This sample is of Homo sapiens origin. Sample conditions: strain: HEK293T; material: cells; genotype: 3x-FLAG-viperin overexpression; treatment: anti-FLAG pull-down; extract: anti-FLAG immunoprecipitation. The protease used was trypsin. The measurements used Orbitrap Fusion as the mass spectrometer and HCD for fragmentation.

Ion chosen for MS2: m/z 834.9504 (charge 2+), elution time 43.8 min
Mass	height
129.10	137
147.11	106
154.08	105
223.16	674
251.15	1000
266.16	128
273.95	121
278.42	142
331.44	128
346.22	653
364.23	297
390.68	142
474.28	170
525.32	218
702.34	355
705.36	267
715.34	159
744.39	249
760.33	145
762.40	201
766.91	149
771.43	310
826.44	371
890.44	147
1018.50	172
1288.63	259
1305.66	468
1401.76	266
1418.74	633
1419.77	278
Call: HLISSLQNHNHQLK
Chance of being right: 0.99
Not ruled out: none
Mods: none; Chemical formula: C72H117N25O21; Theoretical neutral mass: 1667.8856 Da; Matched intensity: 64%; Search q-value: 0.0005; Observed mass: 1667.886 Da; Order not fixed by the main ion series: H1-L2, S4-L6, N8-N10, H11-Q12
Peak annotations: y1-H2O (129.10), y1 (147.11), a2 (223.16), b2 (251.15), b3-H2O (346.22), b3 (364.23), y4 (525.32), b12++ (705.36), prec-NH3++ (826.44), y7 (890.44), y8 (1018.50), y11-NH3 (1288.63), y11 (1305.66), y12 (1418.74)